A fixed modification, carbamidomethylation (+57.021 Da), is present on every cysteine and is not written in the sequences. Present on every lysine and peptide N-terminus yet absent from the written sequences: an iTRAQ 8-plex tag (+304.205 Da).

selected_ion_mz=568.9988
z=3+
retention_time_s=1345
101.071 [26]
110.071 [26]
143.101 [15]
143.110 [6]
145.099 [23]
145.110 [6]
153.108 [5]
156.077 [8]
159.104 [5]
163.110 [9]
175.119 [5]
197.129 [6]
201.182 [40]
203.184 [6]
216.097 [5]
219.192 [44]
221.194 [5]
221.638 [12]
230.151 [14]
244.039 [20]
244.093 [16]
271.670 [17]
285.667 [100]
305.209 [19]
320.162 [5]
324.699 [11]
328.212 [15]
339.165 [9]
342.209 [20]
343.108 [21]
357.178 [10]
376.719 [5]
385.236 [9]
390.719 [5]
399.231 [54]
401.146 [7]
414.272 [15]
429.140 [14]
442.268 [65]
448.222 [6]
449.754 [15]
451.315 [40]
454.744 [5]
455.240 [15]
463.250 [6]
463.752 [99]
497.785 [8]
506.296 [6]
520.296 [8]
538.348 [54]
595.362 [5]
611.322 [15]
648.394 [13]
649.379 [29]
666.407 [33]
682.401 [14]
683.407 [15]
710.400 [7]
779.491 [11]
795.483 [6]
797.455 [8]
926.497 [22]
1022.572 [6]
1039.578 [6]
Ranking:
  HQINELQSK	possible
  HQINEIQSK	possible
Assignments under the best match: imm. Q (101.071), imm. H (110.071), QS internal (216.097), b1²⁺ (221.638), NE internal (244.093), b2²⁺ (285.667), cleaved tag (305.209), y3-H2O²⁺ (324.699), INE-H2O internal (339.165), b3²⁺ (342.209), INE internal (357.178), b4-NH3²⁺ (390.719), b4²⁺ (399.231), a1 (414.272), b1 (442.268), y1 (451.315), b5-H2O²⁺ (454.744), b5-NH3²⁺ (455.240), b5²⁺ (463.752), b6²⁺ (520.296), y2 (538.348), y3-H2O (648.394), y3-NH3 (649.379), y3 (666.407), b3 (683.407), y4 (779.491), b4 (797.455), b5 (926.497), y6 (1022.572), b6 (1039.578)

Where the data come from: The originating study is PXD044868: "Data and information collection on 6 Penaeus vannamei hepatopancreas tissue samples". Species sampled: Penaeus vannamei. Experimental condition: material: hepatopancreas; treatment: white spot syndrome virus infection; time: 12 h post infection. Protease for the digest: trypsin. Instrument | Q Exactive HF.